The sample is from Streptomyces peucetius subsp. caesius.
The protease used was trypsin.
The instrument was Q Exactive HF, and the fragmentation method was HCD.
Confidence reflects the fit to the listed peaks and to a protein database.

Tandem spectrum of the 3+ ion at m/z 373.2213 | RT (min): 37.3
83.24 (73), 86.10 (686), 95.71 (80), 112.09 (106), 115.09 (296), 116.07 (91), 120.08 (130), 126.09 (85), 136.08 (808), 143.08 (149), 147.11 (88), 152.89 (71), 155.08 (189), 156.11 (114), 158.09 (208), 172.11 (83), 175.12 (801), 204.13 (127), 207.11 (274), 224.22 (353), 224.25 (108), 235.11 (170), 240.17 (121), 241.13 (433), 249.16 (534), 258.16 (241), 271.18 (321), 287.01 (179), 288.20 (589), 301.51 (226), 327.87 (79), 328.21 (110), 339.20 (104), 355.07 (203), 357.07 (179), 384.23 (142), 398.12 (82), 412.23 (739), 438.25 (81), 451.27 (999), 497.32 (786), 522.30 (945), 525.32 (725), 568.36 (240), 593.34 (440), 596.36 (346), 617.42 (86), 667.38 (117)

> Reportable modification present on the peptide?
No, there is none to report.

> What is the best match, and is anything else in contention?
TRPGLAAYLR
Confidence: 99%

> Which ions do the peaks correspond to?
ion	m/z
immonium L/I	86.10
immonium R-NH3	112.09
int. AA-CO	115.09
immonium Y	136.08
int. AA	143.08
int. PG	155.08
y1-NH3	158.09
y1	175.12
int. AY-CO	207.11
int. AY	235.11
b2-NH3	241.13
b2	258.16
y2-NH3	271.18
y2	288.20
int. PGLA	339.20
a4	384.23
b4	412.23
y3	451.27
a5	497.32
y4	522.30
b5	525.32
a6	568.36
y5	593.34
b6	596.36
b7	667.38